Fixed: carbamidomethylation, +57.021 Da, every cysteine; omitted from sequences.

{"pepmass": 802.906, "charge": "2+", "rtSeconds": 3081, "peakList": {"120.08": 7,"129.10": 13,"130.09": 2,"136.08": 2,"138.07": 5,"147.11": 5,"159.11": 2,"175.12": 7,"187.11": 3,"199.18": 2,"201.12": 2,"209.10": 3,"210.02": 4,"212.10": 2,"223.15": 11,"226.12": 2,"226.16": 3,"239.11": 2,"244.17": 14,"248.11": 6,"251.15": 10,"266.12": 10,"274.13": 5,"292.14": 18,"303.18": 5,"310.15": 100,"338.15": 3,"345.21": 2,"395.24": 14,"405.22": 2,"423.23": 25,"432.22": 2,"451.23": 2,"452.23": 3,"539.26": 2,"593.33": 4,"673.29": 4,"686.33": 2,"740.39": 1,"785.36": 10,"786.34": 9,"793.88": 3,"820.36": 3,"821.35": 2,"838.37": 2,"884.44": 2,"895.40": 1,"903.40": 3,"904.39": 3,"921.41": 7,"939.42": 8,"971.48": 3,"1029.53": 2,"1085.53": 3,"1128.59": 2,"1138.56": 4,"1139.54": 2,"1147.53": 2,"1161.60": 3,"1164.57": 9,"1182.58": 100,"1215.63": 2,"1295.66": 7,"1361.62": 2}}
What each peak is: 147.11: y1 +K | 244.17: y2 +P | 345.21: y3 +T | 593.33: y5 +TF | 740.39: y6 +F | 884.44: y8 +GS | 971.48: y9 +S | 1085.53: y10 +N | 1182.58: y11 +P | 1295.66: y12 +I | 310.15: b3 +ATH | 423.23: b4 +I | 129.10: y1-H2O | 130.09: y1-NH3 | 226.16: y2-H2O | 1164.57: y11-H2O | 292.14: b3-H2O | 405.22: b4-H2O | 395.24: a4 | 212.10: int. PN | 223.15: int. HI-CO | 239.11: int. TH | 251.15: int. HI | 120.08: imm F
Possible identities:
* ATHIPNSGSFTFTPK	99%
Modified residues: none | Molecular formula: C73H109N19O22 | Share of listed intensity explained: 71% | Bonds covered: 10 of 14 | Protein: Sushi domain-containing protein 2 (SUSD2, Q9UGT4) | Position in protein: 221-235 | Observed mass: 1603.797 Da | Order taken from the database: A1-H3, G8-S9, T11-F12

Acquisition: The sample was obtained from Homo sapiens. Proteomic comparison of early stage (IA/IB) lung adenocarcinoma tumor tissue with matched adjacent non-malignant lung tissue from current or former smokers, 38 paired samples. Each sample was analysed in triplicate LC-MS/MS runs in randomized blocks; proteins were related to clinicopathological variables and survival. Sample conditions: material: lung tissue; clinical group: lung adenocarcinoma tumor; method: nanoLC-MS/MS, Q Exactive Plus, data-dependent, label-free. Fragmented using HCD.